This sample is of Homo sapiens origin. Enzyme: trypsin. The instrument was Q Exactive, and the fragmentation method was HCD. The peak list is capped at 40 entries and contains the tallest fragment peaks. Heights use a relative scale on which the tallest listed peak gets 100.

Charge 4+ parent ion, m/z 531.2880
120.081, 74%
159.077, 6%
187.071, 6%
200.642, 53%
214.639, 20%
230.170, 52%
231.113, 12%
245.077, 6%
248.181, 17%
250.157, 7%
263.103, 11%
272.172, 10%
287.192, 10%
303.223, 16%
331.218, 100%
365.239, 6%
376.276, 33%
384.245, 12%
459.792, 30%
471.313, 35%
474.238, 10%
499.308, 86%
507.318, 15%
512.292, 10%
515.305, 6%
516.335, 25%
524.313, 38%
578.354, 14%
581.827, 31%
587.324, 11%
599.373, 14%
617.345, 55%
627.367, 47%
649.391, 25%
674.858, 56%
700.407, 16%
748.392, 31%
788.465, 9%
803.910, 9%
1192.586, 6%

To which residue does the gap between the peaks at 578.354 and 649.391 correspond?
The gap amounts to 71.037; the matching residue is alanine (A) at residue mass 71.037.

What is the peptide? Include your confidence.
  (+229.16)-TPAQFDADELRAAMK(+229.16) - firm, 99%

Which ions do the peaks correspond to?
376.276 -> y1+ | 507.318 -> y2+ | 578.354 -> y3+ | 649.391 -> y4+ | 459.792 -> y6++ | 524.313 -> y7++ | 581.827 -> y8++ | 617.345 -> y9++ | 674.858 -> y10++ | 748.392 -> y11++ | 331.218 -> b1+ | 499.308 -> b3+ | 627.367 -> b4+ | 788.465 -> y5-NH3+ | 515.305 -> y7-H2O++ | 803.910 -> y12-NH3++ | 303.223 -> a1+ | 471.313 -> a3+ | 599.373 -> a4+ | 159.077 -> internal DA-CO | 187.071 -> internal DA | 245.077 -> internal DE | 263.103 -> internal FD | 120.081 -> immonium F | 230.170 -> tag ion